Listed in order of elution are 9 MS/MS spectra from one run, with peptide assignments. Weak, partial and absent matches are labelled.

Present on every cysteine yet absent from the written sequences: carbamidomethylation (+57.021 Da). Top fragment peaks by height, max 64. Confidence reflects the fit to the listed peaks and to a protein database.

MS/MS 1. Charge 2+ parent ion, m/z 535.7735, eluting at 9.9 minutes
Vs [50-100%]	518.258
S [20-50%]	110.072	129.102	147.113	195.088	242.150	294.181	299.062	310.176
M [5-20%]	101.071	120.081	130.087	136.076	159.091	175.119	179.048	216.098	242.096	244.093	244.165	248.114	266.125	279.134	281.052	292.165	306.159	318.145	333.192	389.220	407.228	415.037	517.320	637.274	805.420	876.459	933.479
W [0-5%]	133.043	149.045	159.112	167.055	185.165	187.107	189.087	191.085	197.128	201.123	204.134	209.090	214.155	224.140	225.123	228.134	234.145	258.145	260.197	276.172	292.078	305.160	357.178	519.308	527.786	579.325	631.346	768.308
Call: HGAPEYIQR - 80%
Fragment matches: 101.071 -> imm Q | 110.072 -> imm H | 136.076 -> imm Y | 175.119 -> y1 | 195.088 -> b2 | 248.114 -> b3-H2O | 266.125 -> b3 | 579.325 -> y4 | 637.274 -> b6-H2O | 805.420 -> y6 | 876.459 -> y7 | 933.479 -> y8

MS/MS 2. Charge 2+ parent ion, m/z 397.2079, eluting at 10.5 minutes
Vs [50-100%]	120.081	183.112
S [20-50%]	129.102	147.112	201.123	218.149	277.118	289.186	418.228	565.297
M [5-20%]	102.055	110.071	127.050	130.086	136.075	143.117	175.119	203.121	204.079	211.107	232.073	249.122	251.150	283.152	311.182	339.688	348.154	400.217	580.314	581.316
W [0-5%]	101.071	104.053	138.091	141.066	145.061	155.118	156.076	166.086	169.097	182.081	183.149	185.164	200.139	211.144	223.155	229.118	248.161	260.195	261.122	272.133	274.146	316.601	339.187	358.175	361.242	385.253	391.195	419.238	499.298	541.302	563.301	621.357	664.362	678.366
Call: EVFEAAK - 95%
Intensity explained: 64% | Taxon: Arabidopsis thaliana
Fragment matches: 102.055 -> a1 | 120.081 -> imm F | 129.102 -> y1-H2O | 130.086 -> y1-NH3 | 147.112 -> y1 | 200.139 -> y2-H2O | 201.123 -> a2 | 211.107 -> b2-H2O | 218.149 -> y2 | 229.118 -> b2 | 249.122 -> internal-FE-CO | 274.146 -> y5-H2O 2+ | 277.118 -> internal-FE | 283.152 -> y5 2+ | 289.186 -> y3 | 348.154 -> internal-FEA | 358.175 -> b3-H2O | 400.217 -> y4-H2O | 418.228 -> y4 | 565.297 -> y5 | 664.362 -> y6

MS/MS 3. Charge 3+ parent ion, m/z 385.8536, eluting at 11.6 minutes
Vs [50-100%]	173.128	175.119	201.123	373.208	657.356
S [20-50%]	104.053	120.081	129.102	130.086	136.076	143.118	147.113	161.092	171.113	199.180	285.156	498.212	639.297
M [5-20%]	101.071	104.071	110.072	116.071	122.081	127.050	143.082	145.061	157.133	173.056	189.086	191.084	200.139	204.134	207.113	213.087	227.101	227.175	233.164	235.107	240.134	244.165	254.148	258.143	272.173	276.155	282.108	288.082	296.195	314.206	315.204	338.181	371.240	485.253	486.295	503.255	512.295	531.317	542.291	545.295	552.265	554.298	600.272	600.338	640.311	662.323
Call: unknown

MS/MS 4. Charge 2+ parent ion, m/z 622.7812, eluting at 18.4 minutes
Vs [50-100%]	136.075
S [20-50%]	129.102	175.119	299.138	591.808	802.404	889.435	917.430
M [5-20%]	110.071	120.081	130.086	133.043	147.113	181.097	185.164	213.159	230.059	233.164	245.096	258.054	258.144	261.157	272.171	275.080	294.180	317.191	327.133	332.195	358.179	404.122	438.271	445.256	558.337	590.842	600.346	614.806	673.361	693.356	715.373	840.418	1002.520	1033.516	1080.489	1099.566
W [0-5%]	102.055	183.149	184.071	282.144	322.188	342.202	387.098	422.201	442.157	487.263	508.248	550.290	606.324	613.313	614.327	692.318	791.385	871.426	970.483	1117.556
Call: unknown

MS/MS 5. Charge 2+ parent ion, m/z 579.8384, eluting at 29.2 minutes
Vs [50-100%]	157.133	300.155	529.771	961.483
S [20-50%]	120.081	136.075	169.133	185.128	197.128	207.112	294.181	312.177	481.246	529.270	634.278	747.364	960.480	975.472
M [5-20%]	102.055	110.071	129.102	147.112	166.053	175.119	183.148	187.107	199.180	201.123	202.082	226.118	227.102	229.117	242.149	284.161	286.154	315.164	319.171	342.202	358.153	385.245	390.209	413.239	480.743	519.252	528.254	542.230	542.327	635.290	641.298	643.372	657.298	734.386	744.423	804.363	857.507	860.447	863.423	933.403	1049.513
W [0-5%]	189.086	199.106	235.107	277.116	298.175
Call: STILTTPLNAK - 80% / STLLTTPINAK - 5%
Fragment matches, assuming the first: 129.102 -> y1-H2O | 147.112 -> y1 | 189.086 -> b2 | 201.123 -> y2-NH3 | 284.161 -> b3-H2O | 315.164 -> y3-NH3 | 542.327 -> y5 | 643.372 -> y6 | 744.423 -> y7 | 857.507 -> y8
Probable second peptide in the scan: HGYIGEFEYVDDHR (3+, m/z 579.59): 175.119 -> y1 | 312.177 -> y2 | 358.153 -> b3 | 528.254 -> b5 | 542.230 -> y4 | 641.298 -> y5 | 657.298 -> b6 | 804.363 -> b7 | 933.403 -> b8

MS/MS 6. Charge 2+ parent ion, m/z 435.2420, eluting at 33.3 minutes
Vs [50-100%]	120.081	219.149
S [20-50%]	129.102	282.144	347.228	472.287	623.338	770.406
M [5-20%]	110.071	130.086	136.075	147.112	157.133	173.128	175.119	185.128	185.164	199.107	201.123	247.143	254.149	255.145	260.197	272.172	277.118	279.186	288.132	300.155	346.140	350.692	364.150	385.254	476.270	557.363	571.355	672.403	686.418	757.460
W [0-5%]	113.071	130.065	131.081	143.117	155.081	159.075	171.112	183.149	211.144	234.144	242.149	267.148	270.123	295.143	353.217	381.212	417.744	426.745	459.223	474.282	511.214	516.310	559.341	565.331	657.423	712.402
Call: VFFESLK - 95%
Intensity explained: 55%
Fragment matches: 120.081 -> imm F | 129.102 -> y1-H2O | 130.086 -> y1-NH3 | 147.112 -> y1 | 173.128 -> internal-SL-CO | 201.123 -> internal-SL | 219.149 -> a2 | 247.143 -> b2 | 260.197 -> y2 | 267.148 -> internal-FF-CO | 277.118 -> internal-FE | 295.143 -> internal-FF | 346.140 -> internal-FES-H2O | 347.228 -> y3 | 364.150 -> internal-FES | 476.270 -> y4 | 511.214 -> internal-FFES | 623.338 -> y5 | 770.406 -> y6

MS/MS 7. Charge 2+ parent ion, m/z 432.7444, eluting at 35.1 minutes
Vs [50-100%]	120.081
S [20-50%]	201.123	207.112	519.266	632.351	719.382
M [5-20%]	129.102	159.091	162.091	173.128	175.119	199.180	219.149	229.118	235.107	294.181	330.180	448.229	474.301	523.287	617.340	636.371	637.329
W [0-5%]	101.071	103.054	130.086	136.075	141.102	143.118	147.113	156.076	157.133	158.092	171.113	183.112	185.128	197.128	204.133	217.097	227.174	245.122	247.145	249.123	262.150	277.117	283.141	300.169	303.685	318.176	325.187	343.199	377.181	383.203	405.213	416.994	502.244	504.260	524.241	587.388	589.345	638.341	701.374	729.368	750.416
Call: DIITQFK - 30%
Fragment matches: 101.071 -> imm Q | 120.081 -> imm F | 129.102 -> y1-H2O | 130.086 -> y1-NH3 | 147.113 -> y1 | 201.123 -> a2 | 229.118 -> b2 | 262.150 -> y4 2+ | 294.181 -> y2 | 325.187 -> internal-ITQ-H2O | 343.199 -> internal-ITQ | 377.181 -> internal-TQF | 405.213 -> y3-NH3 | 523.287 -> y4 | 636.371 -> y5
Probable second peptide in the scan: FSIAWSR (2+, m/z 433.73): 175.119 -> y1 | 235.107 -> b2 | 448.229 -> y3 | 519.266 -> y4 | 632.351 -> y5 | 719.382 -> y6

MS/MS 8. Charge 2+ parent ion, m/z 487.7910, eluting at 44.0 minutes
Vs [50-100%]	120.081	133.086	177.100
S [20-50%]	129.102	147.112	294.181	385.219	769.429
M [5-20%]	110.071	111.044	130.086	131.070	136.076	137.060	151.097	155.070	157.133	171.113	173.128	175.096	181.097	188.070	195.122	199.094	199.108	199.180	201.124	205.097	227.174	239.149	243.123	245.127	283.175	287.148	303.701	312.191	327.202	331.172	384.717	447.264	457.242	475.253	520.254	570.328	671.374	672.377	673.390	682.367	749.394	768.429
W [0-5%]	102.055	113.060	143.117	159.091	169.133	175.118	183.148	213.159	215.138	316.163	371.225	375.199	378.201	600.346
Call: none found

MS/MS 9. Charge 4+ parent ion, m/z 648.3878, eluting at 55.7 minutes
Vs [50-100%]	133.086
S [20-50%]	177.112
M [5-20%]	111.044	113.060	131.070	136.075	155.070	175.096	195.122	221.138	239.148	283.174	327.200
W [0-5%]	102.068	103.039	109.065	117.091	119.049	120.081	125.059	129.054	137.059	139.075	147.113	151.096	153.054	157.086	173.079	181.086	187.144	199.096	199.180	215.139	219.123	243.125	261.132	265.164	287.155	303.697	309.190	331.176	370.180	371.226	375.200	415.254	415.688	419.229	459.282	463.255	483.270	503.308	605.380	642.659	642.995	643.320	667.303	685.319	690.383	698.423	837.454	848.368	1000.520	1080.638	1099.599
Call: no peptide assigned

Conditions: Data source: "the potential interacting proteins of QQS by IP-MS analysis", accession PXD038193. Sample species: Arabidopsis thaliana. The study looks for proteins that interact with QQS in Arabidopsis anthers at flower stages 12-15. Anthers from plants overexpressing tagged QQS (35S:QQS-Flag or 35S:QQS-GFP) and from wild type were immunoprecipitated with anti-FLAG or anti-GFP and analysed by MS. Wild type serves as the background control for each tag. Sample details: material: anthers; time: flower stage 12-15; genotype: QQS overexpression (35S:QQS-Flag); extract: anti-FLAG immunoprecipitation. enzyme=trypsin. MS/MS on LTQ, fragmentation by HCD.